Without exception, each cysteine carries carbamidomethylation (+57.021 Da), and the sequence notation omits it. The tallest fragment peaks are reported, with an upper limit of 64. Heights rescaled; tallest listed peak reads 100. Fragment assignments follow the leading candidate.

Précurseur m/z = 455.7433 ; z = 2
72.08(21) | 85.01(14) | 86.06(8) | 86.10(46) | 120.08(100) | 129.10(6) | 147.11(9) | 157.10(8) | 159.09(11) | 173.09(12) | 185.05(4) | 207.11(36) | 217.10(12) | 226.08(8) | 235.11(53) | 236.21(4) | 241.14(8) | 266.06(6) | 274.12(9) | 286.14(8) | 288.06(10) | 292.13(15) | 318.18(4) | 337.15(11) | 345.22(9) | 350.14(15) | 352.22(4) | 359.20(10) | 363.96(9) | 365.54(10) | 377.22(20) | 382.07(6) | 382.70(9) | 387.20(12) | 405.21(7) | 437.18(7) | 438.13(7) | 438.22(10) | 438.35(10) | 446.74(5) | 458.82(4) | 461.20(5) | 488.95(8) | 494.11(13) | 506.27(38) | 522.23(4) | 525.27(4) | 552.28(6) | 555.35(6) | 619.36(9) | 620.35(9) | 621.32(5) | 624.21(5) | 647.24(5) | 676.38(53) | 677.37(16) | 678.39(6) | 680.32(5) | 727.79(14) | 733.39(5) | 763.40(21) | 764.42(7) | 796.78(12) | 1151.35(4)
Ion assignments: 86.10 -> immonium L/I | 120.08 -> immonium F | 207.11 -> a2+ | 217.10 -> b2-H2O+ | 235.11 -> b2+ | 274.12 -> b3-H2O+ | 292.13 -> b3+ | 318.18 -> int(GLF) | 359.20 -> y3+ | 387.20 -> b4-H2O+ | 405.21 -> b4+ | 446.74 -> precursor-H2O++ | 506.27 -> y4+ | 552.28 -> b5+ | 619.36 -> y5+ | 676.38 -> y6+ | 763.40 -> y7+
Rank 1: FSGLFSPR (99%)
Monoisotopic mass: 909.4709 Da; Matched intensity: 52%; Bond coverage: 5 of 7; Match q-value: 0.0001; Protein match: DUF5518 domain-containing protein (HFX_2526, I3R7J8); Residues: 40-47; Species: Haloferax mediterranei

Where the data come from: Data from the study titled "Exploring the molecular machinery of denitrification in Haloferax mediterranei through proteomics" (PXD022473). The analysed material came from Haloferax mediterranei ATCC 33500. Sample conditions: strain: R-4 (ATCC 33500); material: membrane fraction (detergent micelles); genotype: wild type; treatment: anaerobic with 50 mM nitrate (denitrifying); time: 6 days anaerobic incubation; medium: 20% salt water with 0.5% yeast extract; extract: Triton X-100 solubilised membrane proteins; method: reversed-phase peptide LC, positive ESI QTOF, Auto MS/MS. Protease for the digest: trypsin. Ions fragmented via CID.